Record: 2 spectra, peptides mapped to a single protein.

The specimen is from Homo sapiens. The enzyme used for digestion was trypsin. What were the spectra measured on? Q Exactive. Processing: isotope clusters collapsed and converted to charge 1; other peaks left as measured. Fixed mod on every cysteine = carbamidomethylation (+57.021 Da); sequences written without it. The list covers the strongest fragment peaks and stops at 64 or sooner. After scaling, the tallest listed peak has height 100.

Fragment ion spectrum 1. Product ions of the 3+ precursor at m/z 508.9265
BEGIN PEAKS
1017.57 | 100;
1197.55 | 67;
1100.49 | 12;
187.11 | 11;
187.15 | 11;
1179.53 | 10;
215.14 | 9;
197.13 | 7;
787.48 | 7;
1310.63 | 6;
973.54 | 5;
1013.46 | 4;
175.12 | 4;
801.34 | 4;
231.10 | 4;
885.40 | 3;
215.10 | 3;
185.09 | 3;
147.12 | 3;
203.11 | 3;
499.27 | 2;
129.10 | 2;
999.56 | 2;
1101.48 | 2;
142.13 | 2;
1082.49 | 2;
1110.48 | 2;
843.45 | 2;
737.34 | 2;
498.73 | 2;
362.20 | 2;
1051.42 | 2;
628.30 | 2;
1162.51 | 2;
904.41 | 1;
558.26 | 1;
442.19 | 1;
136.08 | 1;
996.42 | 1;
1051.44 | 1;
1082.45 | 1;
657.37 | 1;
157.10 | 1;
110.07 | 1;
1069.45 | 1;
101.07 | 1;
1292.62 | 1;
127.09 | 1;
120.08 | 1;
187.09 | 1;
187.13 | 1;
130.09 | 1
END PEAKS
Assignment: ITIPSQEQEHSQK (high)
Assignments:
- 110.07: imm H
- 147.12: y1
- 187.15: a2
- 197.13: b2-H2O
- 215.14: b2
- 362.20: y3
- 442.19: internal PSQE
- 498.73: y8-NH3^2+
- 499.27: y4
- 628.30: y5
- 885.40: y7
- 996.42: y8-NH3
- 1013.46: y8
- 1082.49: y9-H2O
- 1100.49: y9
- 1179.53: y10-H2O
- 1197.55: y10
- 1292.62: y11-H2O
- 1310.63: y11

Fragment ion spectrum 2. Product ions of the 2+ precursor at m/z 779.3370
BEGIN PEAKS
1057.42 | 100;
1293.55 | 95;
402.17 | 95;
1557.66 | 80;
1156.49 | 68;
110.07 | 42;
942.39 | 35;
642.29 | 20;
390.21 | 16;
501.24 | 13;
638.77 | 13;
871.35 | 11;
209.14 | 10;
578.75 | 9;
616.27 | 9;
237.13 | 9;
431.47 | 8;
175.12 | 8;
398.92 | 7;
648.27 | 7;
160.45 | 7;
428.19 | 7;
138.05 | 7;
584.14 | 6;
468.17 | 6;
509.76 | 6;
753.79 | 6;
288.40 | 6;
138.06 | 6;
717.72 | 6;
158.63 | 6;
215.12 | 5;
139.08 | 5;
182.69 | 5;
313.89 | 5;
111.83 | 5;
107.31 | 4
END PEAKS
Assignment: TYHVDANDHDQSR (high)
Assignments:
- 110.07: imm H
- 175.12: y1
- 209.14: internal HV-CO
- 237.13: internal HV
- 390.21: y3
- 402.17: b3
- 501.24: b4
- 578.75: y10^2+
- 616.27: b5
- 638.77: y11-NH3^2+
- 642.29: y5
- 871.35: y7
- 942.39: y8
- 1057.42: y9
- 1156.49: y10
- 1293.55: y11
- 1557.66: p

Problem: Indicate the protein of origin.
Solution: Semenogelin-1 (SEMG1, P04279).

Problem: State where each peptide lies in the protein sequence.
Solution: TYHVDANDHDQSR (68-80), ITIPSQEQEHSQK (330-342).

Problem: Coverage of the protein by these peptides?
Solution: They cover 26 of 462 residues (6%).